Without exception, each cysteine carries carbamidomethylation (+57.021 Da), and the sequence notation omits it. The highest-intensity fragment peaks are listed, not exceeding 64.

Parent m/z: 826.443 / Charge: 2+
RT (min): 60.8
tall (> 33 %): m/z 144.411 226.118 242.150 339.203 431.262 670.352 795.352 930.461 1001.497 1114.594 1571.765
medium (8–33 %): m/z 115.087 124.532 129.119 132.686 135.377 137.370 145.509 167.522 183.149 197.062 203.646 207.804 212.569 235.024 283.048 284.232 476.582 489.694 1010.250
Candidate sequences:
- ALGAPQIAGGAAQDGGGIK: 90%
Molecular formula: C70H118N22O24
Calculated monoisotopic mass: 1650.8689 Da
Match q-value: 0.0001
Protein: RNA helicase (LOC115578451, A0A671Z2Y9)
Residues: 42-60
Protein's organism: Sparus aurata
Precursor neutral mass: 1650.871 Da
Annotation:
242.15: b3
226.12: internal GAP
1001.50: y12
930.46: y11
670.35: y15(2+)
1114.59: y13
339.20: internal PQI
431.26: y5

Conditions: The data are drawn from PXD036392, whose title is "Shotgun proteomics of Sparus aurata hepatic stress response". The sample material stems from Sparus aurata. The sample: material: liver; trial: overcrowding; time: 54 days. Digestion: trypsin. MS instrument: Q Exactive.